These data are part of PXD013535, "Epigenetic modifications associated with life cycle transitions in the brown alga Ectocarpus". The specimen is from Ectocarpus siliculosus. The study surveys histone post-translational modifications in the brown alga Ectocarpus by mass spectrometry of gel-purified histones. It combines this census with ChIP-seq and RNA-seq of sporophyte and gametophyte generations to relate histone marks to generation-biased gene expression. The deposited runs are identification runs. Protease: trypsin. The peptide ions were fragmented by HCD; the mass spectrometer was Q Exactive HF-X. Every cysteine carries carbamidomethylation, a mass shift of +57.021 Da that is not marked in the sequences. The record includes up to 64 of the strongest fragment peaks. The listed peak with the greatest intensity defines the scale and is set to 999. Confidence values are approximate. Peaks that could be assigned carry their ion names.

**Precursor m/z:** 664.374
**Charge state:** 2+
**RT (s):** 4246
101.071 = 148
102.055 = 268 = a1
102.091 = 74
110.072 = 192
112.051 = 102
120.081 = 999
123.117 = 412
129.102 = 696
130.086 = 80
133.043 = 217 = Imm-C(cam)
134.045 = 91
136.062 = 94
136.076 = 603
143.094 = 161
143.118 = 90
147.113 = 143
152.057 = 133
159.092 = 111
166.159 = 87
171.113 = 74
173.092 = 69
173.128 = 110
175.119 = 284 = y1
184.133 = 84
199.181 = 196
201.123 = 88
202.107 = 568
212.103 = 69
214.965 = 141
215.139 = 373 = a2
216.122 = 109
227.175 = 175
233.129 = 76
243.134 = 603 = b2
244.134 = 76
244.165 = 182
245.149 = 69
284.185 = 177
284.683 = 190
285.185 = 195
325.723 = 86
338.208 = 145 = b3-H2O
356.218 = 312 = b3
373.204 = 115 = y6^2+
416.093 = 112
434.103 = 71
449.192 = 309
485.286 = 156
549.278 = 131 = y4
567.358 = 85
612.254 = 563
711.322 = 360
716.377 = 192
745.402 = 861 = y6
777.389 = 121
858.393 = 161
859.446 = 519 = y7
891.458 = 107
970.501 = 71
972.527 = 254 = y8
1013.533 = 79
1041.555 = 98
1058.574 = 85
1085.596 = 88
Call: ELLLNPVTICR
Est. probability: 0.99
Mods: only the fixed ones
Molecular formula: C58H102N16O17S
Theoretical neutral mass: 1326.7330 Da
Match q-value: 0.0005
From protein: Actin-related protein 2/3 complex subunit 4 (ARP5, D7FKQ4)
Residues whose order the peaks leave open: E1-L2, P6-V7, T8-C10